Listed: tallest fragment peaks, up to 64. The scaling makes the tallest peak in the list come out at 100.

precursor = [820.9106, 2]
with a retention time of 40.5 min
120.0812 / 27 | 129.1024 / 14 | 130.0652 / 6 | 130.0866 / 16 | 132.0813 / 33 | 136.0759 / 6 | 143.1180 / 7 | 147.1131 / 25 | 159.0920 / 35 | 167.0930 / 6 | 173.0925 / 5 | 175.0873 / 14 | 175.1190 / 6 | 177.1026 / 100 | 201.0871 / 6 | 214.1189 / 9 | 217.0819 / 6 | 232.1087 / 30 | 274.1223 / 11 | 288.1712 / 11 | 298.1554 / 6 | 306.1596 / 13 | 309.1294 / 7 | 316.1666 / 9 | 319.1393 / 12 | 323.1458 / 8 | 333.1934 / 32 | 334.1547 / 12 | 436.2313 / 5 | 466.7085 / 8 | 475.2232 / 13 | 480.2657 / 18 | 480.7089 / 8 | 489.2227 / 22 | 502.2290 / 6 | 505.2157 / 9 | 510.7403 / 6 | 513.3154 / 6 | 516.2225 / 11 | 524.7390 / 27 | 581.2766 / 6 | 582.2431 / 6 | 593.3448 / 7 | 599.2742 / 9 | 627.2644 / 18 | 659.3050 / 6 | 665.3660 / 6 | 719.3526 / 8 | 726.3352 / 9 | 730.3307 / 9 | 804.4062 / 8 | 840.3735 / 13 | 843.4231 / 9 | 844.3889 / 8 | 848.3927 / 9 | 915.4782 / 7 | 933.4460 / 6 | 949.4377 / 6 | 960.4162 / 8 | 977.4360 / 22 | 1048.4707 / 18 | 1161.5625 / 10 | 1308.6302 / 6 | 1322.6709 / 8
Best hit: [+57.0215]-FNGGGHVNHAIFWK (0.65) or FNGGGH[+57.0215]VNHAIFWK (0.05) or none of these (0.30)
Observed mass: 1639.807 Da
Interpreted peaks (first sequence): a1 (177.1026); Imm-W (159.0920); y2 (333.1934); Imm-F (120.0812); b10++ (524.7390); y1 (147.1131); b9++ (489.2227); b9 (977.4360); y3 (480.2657); b10 (1048.4707); b6 (627.2644); y1-NH3 (130.0866); y1-H2O (129.1024); int(FW-CO) (306.1596); b8 (840.3735); b2 (319.1393); int(FW) (334.1547); b10-NH3++ (516.2225); b11 (1161.5625); b7 (726.3352); int(VN) (214.1189); y2-NH3 (316.1666); int(NHA) (323.1458); y12 (1322.6709); b9-NH3++ (480.7089); b9-NH3 (960.4162); y7 (915.4782); y4 (593.3448); int(GGGH) (309.1294); b12 (1308.6302); a9 (949.4377); b11++ (581.2766); int(NHAI) (436.2313)

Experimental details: Organism: Arabidopsis thaliana. The study follows Arabidopsis seed germination over 72 hours, from dry seed through 24, 36, 48, 60 and 72 hours after imbibition. It focuses on the heat-stable proteome, including late embryogenesis abundant proteins, alongside primary metabolites. Three biological replicates per time point were used for proteomics. Heat-stable protein fraction (95 °C, 10 min); filter-aided urea digestion with trypsin/Lys-C; C18 desalting; nanoLC on a PepMap C18 25 cm column with a 120 min gradient; Q Exactive HF, data-dependent top-10 positive-mode acquisition. Experimental condition: strain: Col-0; genotype: wild type; extract: heat-stable protein fraction. Proteins were subjected to digestion with trypsin. Tandem mass spectra were obtained on Q Exactive HF by means of HCD fragmentation.